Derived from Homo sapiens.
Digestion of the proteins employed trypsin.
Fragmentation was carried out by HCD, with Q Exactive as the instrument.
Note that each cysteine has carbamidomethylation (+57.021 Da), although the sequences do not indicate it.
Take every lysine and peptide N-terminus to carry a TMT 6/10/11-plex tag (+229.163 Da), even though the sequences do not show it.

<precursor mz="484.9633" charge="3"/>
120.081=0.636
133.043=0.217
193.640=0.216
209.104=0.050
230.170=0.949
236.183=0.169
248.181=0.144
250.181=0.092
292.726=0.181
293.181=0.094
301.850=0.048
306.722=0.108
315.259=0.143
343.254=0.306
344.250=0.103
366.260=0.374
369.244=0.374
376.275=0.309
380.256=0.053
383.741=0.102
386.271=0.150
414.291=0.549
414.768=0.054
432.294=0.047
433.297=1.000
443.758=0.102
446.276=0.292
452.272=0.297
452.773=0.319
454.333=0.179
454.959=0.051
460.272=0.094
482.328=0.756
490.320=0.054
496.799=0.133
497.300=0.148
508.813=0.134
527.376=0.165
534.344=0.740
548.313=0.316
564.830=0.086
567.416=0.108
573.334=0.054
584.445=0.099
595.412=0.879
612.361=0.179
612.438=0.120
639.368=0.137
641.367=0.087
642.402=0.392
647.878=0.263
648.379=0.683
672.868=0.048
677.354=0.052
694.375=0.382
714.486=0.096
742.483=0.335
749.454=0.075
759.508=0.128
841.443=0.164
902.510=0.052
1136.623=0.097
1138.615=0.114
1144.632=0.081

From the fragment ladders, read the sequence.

Neutral precursor mass: 1451.868 Da, from m/z 484.9633 at charge 3+.

y-ion ladder, read starting at the C-terminus, from H2O plus a proton (19.018):
y1 376.275: +357.257 = K(+229.16)
y2 433.297: +57.022 = G
y3 534.344: +101.047 = T
y4 694.375: +160.031 = C(+57.02)
y5 841.443: +147.068 = F
From the final y ion to the full peptide (MH+): 611.43 = a gap, not read here

b ions: N-terminus first, starting mass one proton (1.007):
b1 386.271: +385.264 = R with the terminal +229.16
b3 612.438: +226.167 = tentatively L/I + L/I
b4 759.508: +147.070 = F

Result: R[226.167]FCTGK, incomplete where a mass is shown.

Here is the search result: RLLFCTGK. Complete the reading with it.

226.167 = LL (calculated 226.168)
Total: 1451.869 Da calculated, 1451.868 Da from the precursor.

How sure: probable, 90%
Runners-up: RLIFCTGK, outside chance, 5%
Marked peaks for the leading candidate:
immonium F: 120.081
immonium C(cam): 133.043
b1(2+): 193.640
tag ion: 230.170
b2(2+): 250.181
b3(2+): 306.722
y1: 376.275
b4(2+): 380.256
b1: 386.271
y2: 433.297
b5(2+): 460.272
b2-NH3: 482.328
y3: 534.344
a3: 584.445
b3-NH3: 595.412
b3: 612.438
y4-NH3: 677.354
y4: 694.375
b4-NH3: 742.483
b4: 759.508
y5: 841.443
b5-NH3: 902.510